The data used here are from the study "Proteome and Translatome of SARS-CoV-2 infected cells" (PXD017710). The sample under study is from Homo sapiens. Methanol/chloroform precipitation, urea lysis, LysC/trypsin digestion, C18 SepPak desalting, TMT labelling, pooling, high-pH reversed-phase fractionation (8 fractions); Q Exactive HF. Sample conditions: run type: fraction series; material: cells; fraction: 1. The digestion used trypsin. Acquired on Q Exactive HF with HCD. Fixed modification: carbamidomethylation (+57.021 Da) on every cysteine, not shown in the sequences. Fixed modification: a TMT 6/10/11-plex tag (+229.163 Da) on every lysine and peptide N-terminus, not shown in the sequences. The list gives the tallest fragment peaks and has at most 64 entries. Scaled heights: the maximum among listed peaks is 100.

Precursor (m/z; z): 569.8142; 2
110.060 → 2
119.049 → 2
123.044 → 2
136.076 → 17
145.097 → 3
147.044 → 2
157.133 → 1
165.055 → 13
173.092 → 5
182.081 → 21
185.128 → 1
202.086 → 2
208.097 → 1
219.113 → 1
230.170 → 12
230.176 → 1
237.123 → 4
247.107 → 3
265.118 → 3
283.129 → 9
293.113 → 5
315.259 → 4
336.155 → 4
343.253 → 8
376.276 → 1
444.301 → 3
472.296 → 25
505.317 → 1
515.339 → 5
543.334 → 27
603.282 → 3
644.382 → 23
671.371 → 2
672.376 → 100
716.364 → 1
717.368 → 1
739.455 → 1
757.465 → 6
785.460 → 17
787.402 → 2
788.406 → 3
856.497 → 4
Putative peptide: LEAEIATY
Confidence: 0.99
Formula: C49[13C]4H84N9[15N]O17; Calculated mass: 1137.6120 Da; Backbone bonds with an ion: 7 of 7; Organism: Homo sapiens; Precursor neutral mass: 1137.614 Da; Termini: one end was not made by the enzyme; Order not fixed by the main ion series: none
Fragment ions:
mz,ion
136.076,Y immonium
145.097,int. AT-CO
157.133,int. IA-CO
173.092,int. AT
182.081,y1
185.128,int. IA
230.170,tag ion
265.118,y2-H2O
283.129,y2
315.259,a1
336.155,y3-H2O
343.253,b1
444.301,a2
472.296,b2
515.339,a3
543.334,b3
644.382,a4
672.376,b4
757.465,a5
785.460,b5
856.497,b6